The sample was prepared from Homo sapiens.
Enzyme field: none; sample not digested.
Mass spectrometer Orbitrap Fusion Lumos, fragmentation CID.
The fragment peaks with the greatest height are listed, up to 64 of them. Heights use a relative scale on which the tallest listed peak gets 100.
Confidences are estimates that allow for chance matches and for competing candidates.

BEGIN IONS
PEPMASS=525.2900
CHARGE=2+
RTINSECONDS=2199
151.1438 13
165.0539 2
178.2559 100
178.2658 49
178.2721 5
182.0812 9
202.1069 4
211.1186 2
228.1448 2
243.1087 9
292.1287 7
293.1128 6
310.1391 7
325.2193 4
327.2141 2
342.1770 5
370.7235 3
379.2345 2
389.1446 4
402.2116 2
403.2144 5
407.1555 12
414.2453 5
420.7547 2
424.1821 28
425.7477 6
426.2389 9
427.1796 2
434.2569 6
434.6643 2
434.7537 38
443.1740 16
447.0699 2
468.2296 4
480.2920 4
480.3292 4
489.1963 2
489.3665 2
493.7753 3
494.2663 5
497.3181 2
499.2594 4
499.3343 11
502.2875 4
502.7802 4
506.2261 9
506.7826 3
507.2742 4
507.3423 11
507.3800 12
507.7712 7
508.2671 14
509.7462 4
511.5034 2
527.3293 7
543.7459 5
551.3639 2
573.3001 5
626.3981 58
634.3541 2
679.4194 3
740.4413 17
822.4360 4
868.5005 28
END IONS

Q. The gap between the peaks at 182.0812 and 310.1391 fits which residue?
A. The gap comes to 128.0579. The residue that fits is glutamine (Q), residue mass 128.0586.

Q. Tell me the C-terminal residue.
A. Tyrosine, Y.

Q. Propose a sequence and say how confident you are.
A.
#1 ARVSIVNQY, probability 0.99

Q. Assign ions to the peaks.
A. b6 (626.3981), b8++ (434.7537), y3 (424.1821), b8 (868.5005), b7 (740.4413), y3-NH3 (407.1555), a5 (499.3343), y4-NH3 (506.2261), int NQ (243.1087), y1 (182.0812), b8-NH3++ (426.2389), y2-H2O (292.1287), y2 (310.1391), b5 (527.3293), b8-H2O++ (425.7477), y2-NH3 (293.1128), b4 (414.2453), int VNQ (342.1770), y7 (822.4360), b7++ (370.7235), b3 (327.2141), b2 (228.1448), b2-NH3 (211.1186)

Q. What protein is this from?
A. RNA exonuclease 4 (REXO4, Q9GZR2), residues 263 to 271.